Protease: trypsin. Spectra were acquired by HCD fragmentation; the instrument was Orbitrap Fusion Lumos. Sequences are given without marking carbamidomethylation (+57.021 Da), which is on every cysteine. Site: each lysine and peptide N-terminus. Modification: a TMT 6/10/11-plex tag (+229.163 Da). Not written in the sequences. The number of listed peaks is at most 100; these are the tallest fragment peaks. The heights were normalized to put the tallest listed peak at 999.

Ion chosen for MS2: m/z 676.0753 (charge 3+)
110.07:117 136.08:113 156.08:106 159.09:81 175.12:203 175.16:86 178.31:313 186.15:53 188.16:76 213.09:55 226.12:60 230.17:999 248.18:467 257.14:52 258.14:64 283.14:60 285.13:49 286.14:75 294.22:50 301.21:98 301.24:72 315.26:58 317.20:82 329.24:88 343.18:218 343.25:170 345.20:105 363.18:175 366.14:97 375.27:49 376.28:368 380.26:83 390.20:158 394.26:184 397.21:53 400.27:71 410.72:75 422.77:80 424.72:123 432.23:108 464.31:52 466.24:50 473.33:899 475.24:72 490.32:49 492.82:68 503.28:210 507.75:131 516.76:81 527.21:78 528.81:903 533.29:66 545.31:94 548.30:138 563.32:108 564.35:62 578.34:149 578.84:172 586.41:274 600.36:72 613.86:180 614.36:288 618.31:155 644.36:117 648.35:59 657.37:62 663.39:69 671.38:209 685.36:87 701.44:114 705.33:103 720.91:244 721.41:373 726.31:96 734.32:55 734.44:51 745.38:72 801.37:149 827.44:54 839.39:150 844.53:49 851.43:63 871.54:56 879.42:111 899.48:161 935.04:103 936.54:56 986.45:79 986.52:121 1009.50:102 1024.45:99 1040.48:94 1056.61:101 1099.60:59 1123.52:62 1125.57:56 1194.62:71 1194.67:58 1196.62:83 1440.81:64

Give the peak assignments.
230.17	whole tag
286.14	int DVA
294.22	b1(2+)
376.28	y1
394.26	b3(2+)
422.77	b4(2+)
473.33	y2
528.81	b6(2+)
578.34	b7(2+)
578.84	b7(2+) M+1
586.41	y3
613.86	b8(2+)
663.39	b9(2+)
701.44	y4
720.91	b10(2+)
721.41	b10(2+) M+1
844.53	b4
871.54	y6
1056.61	b6
1440.81	b10

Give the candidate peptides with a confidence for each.
KAEGPDVAVDLPK (99%)

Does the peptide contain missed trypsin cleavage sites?
Cleavage did not occur after K1; the total is 1.

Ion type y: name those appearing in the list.
y1, y2, y3, y4 and y6.